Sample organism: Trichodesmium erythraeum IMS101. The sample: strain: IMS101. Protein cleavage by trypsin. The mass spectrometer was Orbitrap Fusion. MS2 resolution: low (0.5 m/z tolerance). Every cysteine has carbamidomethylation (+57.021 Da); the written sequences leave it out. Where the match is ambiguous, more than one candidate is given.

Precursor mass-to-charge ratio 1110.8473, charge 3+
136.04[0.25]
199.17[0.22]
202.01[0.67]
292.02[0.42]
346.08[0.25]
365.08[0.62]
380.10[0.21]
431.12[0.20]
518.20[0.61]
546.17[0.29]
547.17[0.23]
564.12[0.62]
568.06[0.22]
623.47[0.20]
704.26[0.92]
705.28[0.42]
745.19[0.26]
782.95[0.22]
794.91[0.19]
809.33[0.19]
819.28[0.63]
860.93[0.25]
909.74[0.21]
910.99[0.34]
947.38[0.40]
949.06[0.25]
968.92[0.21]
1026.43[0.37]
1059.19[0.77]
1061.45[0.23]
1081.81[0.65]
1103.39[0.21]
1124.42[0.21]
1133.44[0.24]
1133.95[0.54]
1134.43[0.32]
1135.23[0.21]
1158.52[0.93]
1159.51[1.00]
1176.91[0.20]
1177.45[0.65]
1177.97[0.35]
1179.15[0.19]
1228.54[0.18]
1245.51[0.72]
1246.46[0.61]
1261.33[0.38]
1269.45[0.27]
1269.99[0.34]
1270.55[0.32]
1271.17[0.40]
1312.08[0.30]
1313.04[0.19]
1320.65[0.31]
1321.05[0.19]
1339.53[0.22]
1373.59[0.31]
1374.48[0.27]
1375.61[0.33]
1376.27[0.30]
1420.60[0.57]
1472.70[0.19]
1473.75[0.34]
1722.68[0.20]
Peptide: SNYQAQTGQSSQDTNFTVQSPNKDSVTQNR
Confidence: 99%
Lower-ranked matches: -
Modifications: none
Molecular formula: C135H212N44O55
Theoretical neutral mass: 3329.5145 Da
Mass error: +1.7 ppm
Explained intensity: 55%
Bonds covered: 19 of 29
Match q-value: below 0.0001
Source protein: Vesicle-fusing ATPase (Tery_2337, Q112L7)
Precursor neutral mass: 3329.520 Da
Order not fixed by the main ion series: Q4-A5, Q6-T7, G8-Q9, S11-Q12, T14-N15, F16-T17, S25-V26, T27-R30
Fragment matches:
y4+: 518.20
y6+: 704.26
y7+: 819.28
y8+: 947.38
y9+: 1061.45
y10+: 1158.52
y11+: 1245.51
y11++: 623.47
y12+: 1373.59
y13+: 1472.70
y15++: 860.93
y17++: 968.92
y18++: 1026.43
y20++: 1133.95
y21++: 1177.45
y23++: 1269.99
y29+++: 1081.81
b2+: 202.01
b3+: 365.08
b5+: 564.12
y11-NH3+: 1228.54
b5-H2O+: 546.17
b11-H2O+: 1134.43
a11+ or y20-H2O++: 1124.42
imm. Y: 136.04
y6+ isotope: 705.28
b11-H2O+ isotope: 1135.23
y11+ isotope: 1246.46
y12+ isotope: 1374.48